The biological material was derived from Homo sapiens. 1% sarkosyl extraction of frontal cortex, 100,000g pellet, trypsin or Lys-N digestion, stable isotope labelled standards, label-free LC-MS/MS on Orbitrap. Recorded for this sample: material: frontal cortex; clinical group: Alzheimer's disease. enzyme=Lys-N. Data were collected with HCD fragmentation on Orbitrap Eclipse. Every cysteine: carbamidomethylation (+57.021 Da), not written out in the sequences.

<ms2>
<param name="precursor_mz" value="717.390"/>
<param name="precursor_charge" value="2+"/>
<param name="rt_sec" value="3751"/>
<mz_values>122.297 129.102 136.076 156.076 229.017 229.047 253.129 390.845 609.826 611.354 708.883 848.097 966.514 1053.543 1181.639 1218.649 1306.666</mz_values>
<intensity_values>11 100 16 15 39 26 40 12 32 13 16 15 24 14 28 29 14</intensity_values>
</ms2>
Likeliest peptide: KSPEDLERLLPH
Confidence: 90%
Modifications: none
Theoretical neutral mass: 1432.7674 Da
Intensity explained: 36%
Bonds covered: 3 of 11
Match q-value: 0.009
Protein match: Glucose-6-phosphate isomerase (GPI, P06744)
Residues: 454-465
Precursor neutral mass: 1432.765 Da
Residues the ladder does not order: K1-S2, P3-L10
Fragment matches:
mz,ion
253.129,y2
609.826,y10++
1218.649,y10
1181.639,b10
708.883,prec-NH3++
156.076,y1